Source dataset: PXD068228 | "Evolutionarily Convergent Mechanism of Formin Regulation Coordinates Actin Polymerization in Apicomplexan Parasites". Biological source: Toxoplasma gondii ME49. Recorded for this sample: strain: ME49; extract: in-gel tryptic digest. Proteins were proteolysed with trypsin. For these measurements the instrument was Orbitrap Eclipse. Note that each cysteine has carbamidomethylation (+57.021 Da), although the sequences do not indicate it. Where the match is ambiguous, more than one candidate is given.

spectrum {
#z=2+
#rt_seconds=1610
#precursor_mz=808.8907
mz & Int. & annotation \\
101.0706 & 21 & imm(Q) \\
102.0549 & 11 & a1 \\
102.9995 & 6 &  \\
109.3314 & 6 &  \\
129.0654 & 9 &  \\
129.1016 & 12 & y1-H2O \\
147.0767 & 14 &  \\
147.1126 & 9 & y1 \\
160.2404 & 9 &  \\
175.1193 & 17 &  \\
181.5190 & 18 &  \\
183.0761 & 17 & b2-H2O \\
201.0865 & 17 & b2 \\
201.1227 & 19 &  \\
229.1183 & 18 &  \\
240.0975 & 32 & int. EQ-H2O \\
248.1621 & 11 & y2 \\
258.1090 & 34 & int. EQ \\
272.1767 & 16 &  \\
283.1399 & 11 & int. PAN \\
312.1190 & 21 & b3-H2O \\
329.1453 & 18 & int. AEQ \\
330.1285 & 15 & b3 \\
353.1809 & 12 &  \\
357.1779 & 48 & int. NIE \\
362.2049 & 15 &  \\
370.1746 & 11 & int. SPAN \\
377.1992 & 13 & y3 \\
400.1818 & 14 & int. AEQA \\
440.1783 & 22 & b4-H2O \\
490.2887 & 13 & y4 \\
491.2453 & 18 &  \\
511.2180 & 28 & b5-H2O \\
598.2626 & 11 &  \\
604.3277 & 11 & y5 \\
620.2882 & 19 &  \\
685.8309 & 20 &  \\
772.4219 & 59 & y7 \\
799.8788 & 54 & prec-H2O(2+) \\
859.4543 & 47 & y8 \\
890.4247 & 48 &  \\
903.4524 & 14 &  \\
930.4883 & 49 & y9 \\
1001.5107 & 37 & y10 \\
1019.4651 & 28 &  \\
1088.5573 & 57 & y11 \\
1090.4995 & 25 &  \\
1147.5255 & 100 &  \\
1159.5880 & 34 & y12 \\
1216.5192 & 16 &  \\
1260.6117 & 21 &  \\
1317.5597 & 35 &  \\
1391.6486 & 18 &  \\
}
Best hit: EAEQASAASPANIETK
P(correct): 0.99
Mods: none
Theoretical neutral mass: 1615.7689 Da
Matched intensity: 58%
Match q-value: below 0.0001
Protein: Non-specific serine/threonine protein kinase (TGME49_268370, S8F440)
Location: 6210-6225
Measured neutral mass: 1615.767 Da
Residues whose order the peaks leave open: E1-A2, P10-A11